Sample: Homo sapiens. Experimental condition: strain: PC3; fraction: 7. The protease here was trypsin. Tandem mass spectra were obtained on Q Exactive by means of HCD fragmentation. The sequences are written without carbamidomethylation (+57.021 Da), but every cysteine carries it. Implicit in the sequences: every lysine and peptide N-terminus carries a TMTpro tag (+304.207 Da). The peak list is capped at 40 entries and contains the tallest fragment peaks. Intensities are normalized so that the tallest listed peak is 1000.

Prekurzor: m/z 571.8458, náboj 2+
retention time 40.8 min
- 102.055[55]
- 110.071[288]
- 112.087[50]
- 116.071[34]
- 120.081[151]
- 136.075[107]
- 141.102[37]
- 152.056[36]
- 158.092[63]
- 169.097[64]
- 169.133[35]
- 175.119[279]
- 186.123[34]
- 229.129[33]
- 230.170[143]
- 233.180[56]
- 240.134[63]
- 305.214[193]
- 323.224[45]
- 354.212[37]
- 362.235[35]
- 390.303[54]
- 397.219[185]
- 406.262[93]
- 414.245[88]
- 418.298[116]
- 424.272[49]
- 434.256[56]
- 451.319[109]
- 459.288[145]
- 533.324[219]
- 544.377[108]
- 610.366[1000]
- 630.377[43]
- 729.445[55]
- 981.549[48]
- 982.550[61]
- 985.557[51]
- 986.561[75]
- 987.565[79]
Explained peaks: 175.119 [y1 +R], 414.245 [y4 +PAA], 610.366 [y6 +PV], 418.298 [b1 +L], 533.324 [b2 +D], 630.377 [b3 +P], 729.445 [b4 +V], 158.092 [y1-NH3], 229.129 [y2-NH3], 397.219 [y4-NH3], 390.303 [a1], 141.102 [internal PA-CO], 169.097 [internal PA], 240.134 [internal PAA], 112.087 [R-NH3 immonium], 305.214 [tag ion]
Peptide: LDPVPAAR
Conf.: very high
Formula: C45[13C]7H88N12[15N]2O14 | Monoisotopic mass: 1141.6780 Da | Cleavages seen: 5 of 7 | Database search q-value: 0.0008 | Source protein: E3 ubiquitin-protein ligase Praja-1 (PJA1, Q8NG27)